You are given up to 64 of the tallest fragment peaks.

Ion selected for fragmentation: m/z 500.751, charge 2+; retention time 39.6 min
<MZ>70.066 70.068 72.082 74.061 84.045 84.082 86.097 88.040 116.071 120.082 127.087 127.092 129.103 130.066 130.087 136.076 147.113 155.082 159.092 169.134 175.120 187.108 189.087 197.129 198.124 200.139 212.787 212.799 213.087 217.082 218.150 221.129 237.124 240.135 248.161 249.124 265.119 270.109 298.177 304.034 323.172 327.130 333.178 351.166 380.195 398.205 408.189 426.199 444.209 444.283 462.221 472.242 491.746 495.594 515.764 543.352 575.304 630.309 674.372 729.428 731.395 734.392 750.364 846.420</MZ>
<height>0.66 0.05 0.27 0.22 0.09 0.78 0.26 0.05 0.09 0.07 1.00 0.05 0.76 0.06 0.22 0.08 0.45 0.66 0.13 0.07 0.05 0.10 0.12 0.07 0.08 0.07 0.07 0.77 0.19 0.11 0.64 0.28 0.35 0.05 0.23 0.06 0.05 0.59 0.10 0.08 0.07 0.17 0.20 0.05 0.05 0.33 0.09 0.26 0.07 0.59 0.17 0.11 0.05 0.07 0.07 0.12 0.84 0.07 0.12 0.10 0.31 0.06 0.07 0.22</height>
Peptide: GPDGVLEDAK
Match confidence: 0.99
Molecular formula: C42H69N11O17
Intensity explained: 67%
Observed mass: 999.487 Da
Peak assignments:
mz,ion
70.07,imm P
72.08,imm V
84.05,imm E-H2O
84.08,imm K-NH3
86.10,imm L/I
88.04,imm D
127.09,a2
129.10,y1-H2O
130.09,y1-NH3
147.11,y1
155.08,b2
200.14,y2-H2O
213.09,internal PD
218.15,y2
270.11,b3
327.13,b4
333.18,y3
398.21,a5
408.19,b5-H2O
426.20,b5
444.21,y4-H2O
462.22,y4
472.24,y9 2+
491.75,p-H2O 2+
575.30,y5
674.37,y6
731.40,y7
846.42,y8

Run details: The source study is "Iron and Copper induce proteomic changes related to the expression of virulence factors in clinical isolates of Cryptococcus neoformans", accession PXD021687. The sample is from Cryptococcus neoformans VNI. Sample details: strain: clinical isolate 2807 (VNI); material: cytoplasmic protein extract of yeast cells; medium: minimal medium. Digestion protease: trypsin. Analysis was carried out on Q Exactive HF.